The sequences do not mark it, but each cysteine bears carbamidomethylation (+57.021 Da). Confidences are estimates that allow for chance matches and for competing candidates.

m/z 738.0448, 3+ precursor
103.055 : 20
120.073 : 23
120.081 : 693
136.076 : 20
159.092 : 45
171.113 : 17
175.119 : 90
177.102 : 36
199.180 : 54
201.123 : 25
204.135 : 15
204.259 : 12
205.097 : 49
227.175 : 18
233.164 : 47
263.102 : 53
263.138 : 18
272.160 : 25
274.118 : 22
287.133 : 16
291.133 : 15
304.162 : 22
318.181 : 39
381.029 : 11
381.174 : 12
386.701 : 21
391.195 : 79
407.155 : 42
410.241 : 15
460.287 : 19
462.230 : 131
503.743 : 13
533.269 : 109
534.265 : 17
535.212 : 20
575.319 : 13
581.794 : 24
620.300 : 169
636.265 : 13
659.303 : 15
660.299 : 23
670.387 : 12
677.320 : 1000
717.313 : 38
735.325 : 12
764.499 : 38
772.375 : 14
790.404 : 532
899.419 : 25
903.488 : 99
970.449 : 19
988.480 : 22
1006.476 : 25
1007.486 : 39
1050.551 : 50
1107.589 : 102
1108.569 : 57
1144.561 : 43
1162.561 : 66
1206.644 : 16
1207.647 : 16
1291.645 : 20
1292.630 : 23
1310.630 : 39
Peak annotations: 175.119 y1, 304.162 y2, 391.195 y3, 462.230 y4, 533.269 y5, 620.300 y6, 677.320 y7, 790.404 y8, 903.488 y9, 1050.551 y10, 1107.589 y11, 1206.644 y12, 407.155 b4, 535.212 b5, 636.265 b6, 735.325 b7, 1006.476 b10, 1162.561 b12, 287.133 y2-NH3, 659.303 y7-H2O, 660.299 y7-NH3, 386.701 y8-H2O^2, 274.118 b3-H2O, 717.313 b7-H2O, 988.480 b10-H2O, 1144.561 b12-H2O, 1291.645 b13-H2O, 1292.630 b13-NH3, 171.113 AV internal, 177.102 GF-CO internal, 199.180 IL-CO internal, 201.123 TV internal, 205.097 GF internal, 227.175 IL internal, 263.102 FD internal, 272.160 SLA internal, 318.181 GFI internal, 120.081 imm F, 1207.647 y12 iso1
Peptide call: GSFDQTVSLAVGFILGSAASER (secure, 99%)
Mods: none | Calculated mass: 2211.1172 Da | Error: -2.1 ppm | Share of listed intensity explained: 87% | Bonds covered: 16 of 21 | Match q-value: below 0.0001 | Protein: Undifferentiated embryonic cell transcription factor 1 (Utf1, Q6J1H4) | Taxon: Mus musculus | Measured neutral mass: 2211.113 Da | Order not fixed by the main ion series: G1-D4, S8-A10

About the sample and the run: This sample is of Mus musculus origin. Experimental condition: strain: E14 embryonic stem cells; material: nuclear extract; genotype: endogenous N-terminal FLAG-HA-tagged Kat6b; treatment: FLAG affinity purification, bait KAT6B; extract: anti-FLAG pull-down eluate, in-gel trypsin digest. Peptides were generated by digestion with trypsin. The instrument in this experiment was Orbitrap Fusion Lumos; ions were fragmented by HCD.